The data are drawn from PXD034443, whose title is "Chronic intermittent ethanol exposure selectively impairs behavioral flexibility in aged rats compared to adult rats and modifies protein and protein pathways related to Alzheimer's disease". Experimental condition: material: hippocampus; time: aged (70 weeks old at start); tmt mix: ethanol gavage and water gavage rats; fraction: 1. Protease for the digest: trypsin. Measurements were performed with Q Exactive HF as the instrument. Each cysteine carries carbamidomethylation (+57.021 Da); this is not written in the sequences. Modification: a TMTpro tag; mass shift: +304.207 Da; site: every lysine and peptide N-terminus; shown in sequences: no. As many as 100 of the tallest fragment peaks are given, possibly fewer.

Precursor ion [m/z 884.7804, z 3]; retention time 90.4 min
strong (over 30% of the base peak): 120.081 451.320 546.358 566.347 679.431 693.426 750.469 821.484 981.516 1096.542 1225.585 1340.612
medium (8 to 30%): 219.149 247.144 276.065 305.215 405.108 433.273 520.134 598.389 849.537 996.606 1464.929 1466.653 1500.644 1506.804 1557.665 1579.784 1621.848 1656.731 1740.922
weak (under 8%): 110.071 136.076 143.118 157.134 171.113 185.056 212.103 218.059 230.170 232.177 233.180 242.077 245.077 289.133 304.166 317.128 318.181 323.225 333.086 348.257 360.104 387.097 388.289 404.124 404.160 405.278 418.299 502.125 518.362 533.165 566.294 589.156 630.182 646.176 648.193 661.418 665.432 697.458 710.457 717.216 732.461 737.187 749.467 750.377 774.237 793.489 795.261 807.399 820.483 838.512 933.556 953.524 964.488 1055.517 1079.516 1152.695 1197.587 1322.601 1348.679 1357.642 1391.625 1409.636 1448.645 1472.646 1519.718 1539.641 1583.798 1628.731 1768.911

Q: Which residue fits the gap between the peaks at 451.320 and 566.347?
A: Observed difference: 115.027. Matching residue: aspartate (D). Residue mass: 115.027.

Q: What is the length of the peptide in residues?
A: 17 residues.

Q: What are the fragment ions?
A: y1 = 451.320 | y2 = 566.347 | y3 = 679.431 | y4 = 750.469 | y5 = 849.537 | y6 = 996.606 | y8 = 1152.695 | b1 = 433.273 | b2 = 546.358 | b3 = 693.426 | b4 = 821.484 | b5 = 981.516 | b6 = 1096.542 | b7 = 1225.585 | b8 = 1340.612 | b9 = 1500.644 | b10 = 1557.665 | b11 = 1656.731 | y3-H2O = 661.418 | y4-H2O = 732.461 | b5-NH3 = 964.488 | b6-NH3 = 1079.516 | b8-H2O = 1322.601 | b10-H2O = 1539.641 | a1 = 405.278 | a2 = 518.362 | a3 = 665.432 | a4 = 793.489 | a5 = 953.524 | a7 = 1197.587 | a9 = 1472.646 | a11 = 1628.731 | VA-CO internal = 143.118 | VA internal = 171.113 | CG internal = 218.059 | VF-CO internal = 219.149 | DE internal = 245.077 | VF internal = 247.144 | CD internal = 276.065 | GVF internal = 304.166 | CGV internal = 317.128 | FVA internal = 318.181 | DCG internal = 333.086 | DED internal = 360.104 | CDE-H2O internal = 387.097 | QCD internal = 404.124 | CDE internal = 405.108 | CDED internal = 520.134 | QCDE internal = 533.165 | F immonium = 120.081 | tag ion = 305.215

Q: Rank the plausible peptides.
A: QLFQCDEDCGVFVALDK
Certainty: 99%
Not ruled out: none in contention